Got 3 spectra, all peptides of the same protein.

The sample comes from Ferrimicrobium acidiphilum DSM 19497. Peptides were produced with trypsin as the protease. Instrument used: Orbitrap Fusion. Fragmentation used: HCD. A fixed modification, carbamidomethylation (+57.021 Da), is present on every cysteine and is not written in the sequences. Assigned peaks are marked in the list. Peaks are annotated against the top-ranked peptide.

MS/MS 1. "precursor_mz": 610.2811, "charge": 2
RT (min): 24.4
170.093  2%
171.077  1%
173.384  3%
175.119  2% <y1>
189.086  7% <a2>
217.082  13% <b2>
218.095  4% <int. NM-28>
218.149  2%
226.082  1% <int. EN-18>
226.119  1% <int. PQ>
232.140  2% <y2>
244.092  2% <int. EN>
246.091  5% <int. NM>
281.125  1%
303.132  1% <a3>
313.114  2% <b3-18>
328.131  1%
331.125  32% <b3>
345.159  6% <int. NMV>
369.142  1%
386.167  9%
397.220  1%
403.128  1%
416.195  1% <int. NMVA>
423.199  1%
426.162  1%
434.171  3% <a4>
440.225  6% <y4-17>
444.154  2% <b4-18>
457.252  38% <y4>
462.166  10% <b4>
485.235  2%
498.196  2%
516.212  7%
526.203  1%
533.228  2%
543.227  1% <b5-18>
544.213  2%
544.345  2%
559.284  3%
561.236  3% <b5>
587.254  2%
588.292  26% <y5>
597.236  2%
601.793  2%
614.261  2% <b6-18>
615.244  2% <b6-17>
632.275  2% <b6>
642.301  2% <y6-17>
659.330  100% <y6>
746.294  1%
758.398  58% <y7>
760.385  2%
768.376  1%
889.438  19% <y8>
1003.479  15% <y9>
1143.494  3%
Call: SENMVAMPQGR (confidence 0.99)

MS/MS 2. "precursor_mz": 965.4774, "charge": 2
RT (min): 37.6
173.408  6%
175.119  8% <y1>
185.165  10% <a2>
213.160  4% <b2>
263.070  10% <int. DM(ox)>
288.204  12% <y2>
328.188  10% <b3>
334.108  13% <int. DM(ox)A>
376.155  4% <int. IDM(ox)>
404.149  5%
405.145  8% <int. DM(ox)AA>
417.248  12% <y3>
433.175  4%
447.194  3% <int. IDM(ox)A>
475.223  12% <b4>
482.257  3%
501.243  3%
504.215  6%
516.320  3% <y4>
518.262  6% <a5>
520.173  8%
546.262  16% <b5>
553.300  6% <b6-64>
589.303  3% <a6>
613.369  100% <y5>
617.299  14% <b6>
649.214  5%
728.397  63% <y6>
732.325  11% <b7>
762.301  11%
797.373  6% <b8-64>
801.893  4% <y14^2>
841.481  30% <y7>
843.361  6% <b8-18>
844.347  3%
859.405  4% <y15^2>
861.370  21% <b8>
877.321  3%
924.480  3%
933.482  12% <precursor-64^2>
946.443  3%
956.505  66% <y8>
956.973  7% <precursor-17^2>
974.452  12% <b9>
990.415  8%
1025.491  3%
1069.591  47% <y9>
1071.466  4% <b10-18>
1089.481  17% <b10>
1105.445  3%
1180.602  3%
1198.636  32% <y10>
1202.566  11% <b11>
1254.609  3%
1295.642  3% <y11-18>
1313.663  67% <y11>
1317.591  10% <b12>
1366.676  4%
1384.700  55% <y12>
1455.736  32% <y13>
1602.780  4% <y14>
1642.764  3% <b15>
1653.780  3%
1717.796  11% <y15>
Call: VIDM(ox)AADELDIDPVEIR (confidence 0.99)

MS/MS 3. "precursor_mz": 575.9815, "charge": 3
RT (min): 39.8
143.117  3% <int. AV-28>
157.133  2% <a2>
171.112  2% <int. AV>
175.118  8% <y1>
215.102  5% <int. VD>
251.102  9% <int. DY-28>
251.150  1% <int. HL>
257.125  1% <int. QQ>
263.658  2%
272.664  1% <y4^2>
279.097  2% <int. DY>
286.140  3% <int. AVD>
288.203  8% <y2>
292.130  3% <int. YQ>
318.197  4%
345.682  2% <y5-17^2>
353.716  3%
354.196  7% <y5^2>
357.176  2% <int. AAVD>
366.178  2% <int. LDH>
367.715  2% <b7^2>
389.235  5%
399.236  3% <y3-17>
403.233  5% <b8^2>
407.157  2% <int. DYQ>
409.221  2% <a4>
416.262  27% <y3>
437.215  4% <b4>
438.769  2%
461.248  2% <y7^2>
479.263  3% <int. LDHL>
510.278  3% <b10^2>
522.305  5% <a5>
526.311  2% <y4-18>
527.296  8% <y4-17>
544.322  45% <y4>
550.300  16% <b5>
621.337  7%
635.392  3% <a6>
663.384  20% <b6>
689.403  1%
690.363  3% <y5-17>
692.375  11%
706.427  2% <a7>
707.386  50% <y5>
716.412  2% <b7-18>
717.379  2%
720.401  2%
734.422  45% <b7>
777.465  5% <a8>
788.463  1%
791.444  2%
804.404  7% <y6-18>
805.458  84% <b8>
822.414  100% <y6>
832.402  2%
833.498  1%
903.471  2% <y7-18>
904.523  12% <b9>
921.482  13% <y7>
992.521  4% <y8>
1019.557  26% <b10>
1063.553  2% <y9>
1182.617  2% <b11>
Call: ALDHLLAAVDYQQLR (confidence 0.99)

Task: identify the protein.
Carbon monoxide dehydrogenase large chain (cutL4, A0A0D8FQ56).

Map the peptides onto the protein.
SENMVAMPQGR (275-285), VIDMAADELDIDPVEIR (372-388), ALDHLLAAVDYQQLR (416-430).

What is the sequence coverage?
43 of the 792 residues, or 5%.